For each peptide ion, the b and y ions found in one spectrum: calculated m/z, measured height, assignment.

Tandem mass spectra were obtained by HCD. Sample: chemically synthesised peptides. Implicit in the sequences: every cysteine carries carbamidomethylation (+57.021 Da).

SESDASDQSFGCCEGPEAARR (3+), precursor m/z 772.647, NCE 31
	175.119   150 "y(1)"
	201.632   10 "y(3)++"
	217.082   799 "b(2)"
	237.151   20 "y(4)++"
	304.114   90 "b(3)"
	350.198   10 "y(6)++"
	378.709   70 "y(7)++"
	419.141   80 "b(4)"
	443.230   20 "y(8)++"
	473.294   100 "y(4)"
	490.178   40 "b(5)"
	523.246   40 "y(9)++"
	603.261   30 "y(10)++"
	631.772   240 "y(11)++"
	699.390   10 "y(6)"
	705.306   210 "y(12)++"
	748.822   380 "y(13)++"
	756.411   120 "y(7)"
	812.851   749 "y(14)++"
	870.365   340 "y(15)++"
	913.881   769 "y(16)++"
	949.399   649 "y(17)++"
	1006.913   310 "y(18)++"
	1050.429   999 "y(19)++"

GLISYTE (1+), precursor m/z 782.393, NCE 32
	148.060   80 "y(1)"
	171.113   330 "b(2)"
	249.108   999 "y(2)"
	284.197   340 "b(3)"
	371.229   290 "b(4)"
	412.171   130 "y(3)"
	499.203   50 "y(4)"
	534.292   40 "b(5)"
	635.340   30 "b(6)"

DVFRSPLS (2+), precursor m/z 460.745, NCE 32
	106.050   86 "y(1)"
	215.103   234 "b(2)"
	316.187   25 "y(3)"
	351.682   25 "b(6)++"
	362.171   37 "b(3)"
	518.272   49 "b(4)"
	559.320   358 "y(5)"
	605.304   136 "b(5)"
	706.388   999 "y(6)"
	815.441   99 "b(7)"

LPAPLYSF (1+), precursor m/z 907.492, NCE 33
	166.086   50 "y(1)"
	211.144   989 "b(2)"
	253.118   160 "y(2)"
	282.181   320 "b(3)"
	379.234   470 "b(4)"
	416.182   310 "y(3)"
	492.318   250 "b(5)"
	529.266   40 "y(4)"
	626.318   999 "y(5)"
	655.381   180 "b(6)"
	697.356   110 "y(6)"
	742.413   50 "b(7)"
	794.408   160 "y(7)"

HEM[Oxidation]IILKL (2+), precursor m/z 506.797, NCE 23
	132.102   40 "y(1)"
	260.197   290 "y(2)"
	267.109   110 "b(2)"
	320.660   60 "b(5)++"
	373.281   100 "y(3)"
	377.202   20 "b(6)++"
	414.144   30 "b(3)"
	441.249   70 "b(7)++"
	486.365   20 "y(4)"
	527.228   90 "b(4)"
	599.449   20 "y(5)"
	640.312   440 "b(5)"
	746.484   80 "y(6)"
	753.396   999 "b(6)"
	875.527   90 "y(7)"
	881.491   40 "b(7)"

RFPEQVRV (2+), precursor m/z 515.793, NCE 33
	118.086   190 "y(1)"
	265.640   30 "b(4)++"
	274.187   70 "y(2)"
	304.177   310 "b(2)"
	329.669   90 "b(5)++"
	364.208   180 "y(6)++"
	373.256   50 "y(3)"
	437.743   60 "y(7)++"
	457.254   490 "b(7)++"
	501.314   250 "y(4)"
	530.272   559 "b(4)"
	630.357   150 "y(5)"
	658.331   559 "b(5)"
	727.410   999 "y(6)"
	757.399   320 "b(6)"
	874.478   559 "y(7)"

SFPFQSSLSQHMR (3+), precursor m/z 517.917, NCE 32
	175.119   192 "y(1)"
	222.113   68 "y(3)++"
	235.108   274 "b(2)"
	306.159   164 "y(2)"
	329.658   110 "y(5)++"
	386.200   41 "y(6)++"
	429.716   41 "y(7)++"
	443.218   315 "y(3)"
	473.232   192 "y(8)++"
	537.261   233 "y(9)++"
	571.277   219 "y(4)"
	610.796   534 "y(10)++"
	658.309   671 "y(5)"
	659.322   999 "y(11)++"
	771.393   205 "y(6)"
	858.425   301 "y(7)"
	945.457   588 "y(8)"
	1073.516   328 "y(9)"
	1220.584   110 "y(10)"

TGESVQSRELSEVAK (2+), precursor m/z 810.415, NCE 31
	147.113   569 "y(1)"
	159.076   90 "b(2)"
	218.150   999 "y(2)"
	288.119   190 "b(3)"
	317.218   390 "y(3)"
	375.151   120 "b(4)"
	446.261   40 "y(4)"
	474.219   30 "b(5)"
	487.731   40 "b(9)++"
	533.293   190 "y(5)"
	544.273   140 "b(10)++"
	573.809   20 "y(10)++"
	587.789   170 "b(11)++"
	602.278   40 "b(6)"
	623.344   40 "y(11)++"
	646.377   70 "y(6)"
	652.310   559 "b(12)++"
	666.859   589 "y(12)++"
	701.844   170 "b(13)++"
	731.381   130 "y(13)++"
	737.363   70 "b(14)++"
	759.892   80 "y(14)++"
	775.420   30 "y(7)"
	845.411   90 "b(8)"
	974.454   150 "b(9)"
	1018.553   130 "y(9)"
	1087.538   330 "b(10)"
	1146.611   200 "y(10)"
	1174.570   190 "b(11)"
	1245.680   70 "y(11)"
	1303.612   929 "b(12)"
	1332.712   30 "y(12)"
	1402.681   569 "b(13)"
	1473.718   450 "b(14)"

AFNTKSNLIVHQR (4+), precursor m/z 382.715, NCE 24
	175.119   320 "y(1)"
	219.113   150 "b(2)"
	220.622   220 "y(3)++"
	270.156   190 "y(4)++"
	303.178   270 "y(2)"
	326.698   70 "y(5)++"
	365.552   30 "y(9)+++"
	399.235   140 "y(10)+++"
	437.249   619 "y(11)+++"
	440.236   999 "y(3)"
	483.778   290 "y(8)++"
	486.272   280 "y(12)+++"
	539.305   739 "y(4)"
	547.825   230 "y(9)++"
	598.349   120 "y(10)++"
	652.389   210 "y(5)"
	655.370   30 "y(11)++"
	879.516   30 "y(7)"
	966.548   40 "y(8)"

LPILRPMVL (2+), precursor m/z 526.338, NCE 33
	132.102   160 "y(1)"
	211.144   340 "b(2)"
	231.170   70 "y(2)"
	324.228   70 "b(3)"
	411.257   40 "b(7)++"
	459.264   60 "y(4)"
	460.791   40 "b(8)++"
	469.796   649 "y(8)++"
	593.413   40 "b(5)"
	615.365   180 "y(5)"
	728.449   999 "y(6)"
	821.507   90 "b(7)"
	841.533   919 "y(7)"
	920.575   60 "b(8)"
	938.586   549 "y(8)"

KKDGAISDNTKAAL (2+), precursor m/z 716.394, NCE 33
	132.102   60 "y(1)"
	203.139   80 "y(2)"
	257.197   240 "b(2)"
	274.176   20 "y(3)"
	372.224   180 "b(3)"
	402.271   180 "y(4)"
	408.217   20 "b(8)++"
	429.246   40 "b(4)"
	465.238   40 "b(9)++"
	500.283   180 "b(5)"
	503.319   60 "y(5)"
	515.762   60 "b(10)++"
	579.809   540 "b(11)++"
	613.367   360 "b(6)"
	615.328   999 "b(12)++"
	617.362   60 "y(6)"
	650.846   939 "b(13)++"
	652.346   140 "y(13)++"
	700.399   80 "b(7)"
	732.389   40 "y(7)"
	815.426   160 "b(8)"
	819.421   160 "y(8)"
	929.469   180 "b(9)"
	932.505   60 "y(9)"
	1003.542   40 "y(10)"
	1030.516   300 "b(10)"
	1060.563   80 "y(11)"
	1158.611   80 "b(11)"
	1175.590   120 "y(12)"
	1303.685   40 "y(13)"

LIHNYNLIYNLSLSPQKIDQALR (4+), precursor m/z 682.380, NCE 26
	175.119   30 "y(1)"
	227.175   20 "b(2)"
	288.203   20 "y(2)"
	364.234   20 "b(3)"
	378.195   70 "b(6)++"
	434.737   180 "b(7)++"
	478.277   20 "b(4)"
	487.299   90 "y(4)"
	491.279   60 "b(8)++"
	534.812   260 "y(9)++"
	572.811   50 "b(9)++"
	578.328   280 "y(10)++"
	582.656   40 "y(15)+++"
	602.326   70 "y(5)"
	629.833   60 "b(10)++"
	634.870   210 "y(11)++"
	641.341   40 "b(5)"
	678.386   999 "y(12)++"
	686.375   100 "b(11)++"
	715.410   50 "y(6)"
	729.891   20 "b(12)++"
	734.928   370 "y(13)++"
	755.383   250 "b(6)"
	791.949   589 "y(14)++"
	843.505   40 "y(7)"
	868.468   689 "b(7)"
	873.481   989 "y(15)++"
	878.475   10 "b(15)++"
	930.023   80 "y(16)++"
	981.552   340 "b(8)"
	1068.616   100 "y(9)"
	1144.615   50 "b(9)"
	1155.648   40 "y(10)"
	1258.658   50 "b(10)"
	1268.732   20 "y(11)"
	1355.764   10 "y(12)"

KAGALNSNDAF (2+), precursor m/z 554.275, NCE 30
	166.086   999 "y(1)"
	200.139   40 "b(2)"
	237.123   150 "y(2)"
	321.682   30 "b(7)++"
	328.198   80 "b(4)"
	436.217   190 "b(9)++"
	441.282   110 "b(5)"
	555.325   70 "b(6)"
	642.357   80 "b(7)"
	756.400   80 "b(8)"
	871.427   380 "b(9)"
	942.464   270 "b(10)"

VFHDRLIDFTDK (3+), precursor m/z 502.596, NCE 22
	147.113   61 "y(1)"
	247.144   121 "b(2)"
	384.203   45 "b(3)"
	384.711   30 "b(6)++"
	441.253   45 "b(7)++"
	498.767   61 "b(8)++"
	504.280   30 "y(8)++"
	510.256   76 "y(4)"
	561.793   136 "y(9)++"
	622.825   15 "b(10)++"
	625.283   61 "y(5)"
	630.323   999 "y(10)++"
	680.338   136 "b(11)++"
	703.857   272 "y(11)++"
	768.415   15 "b(6)"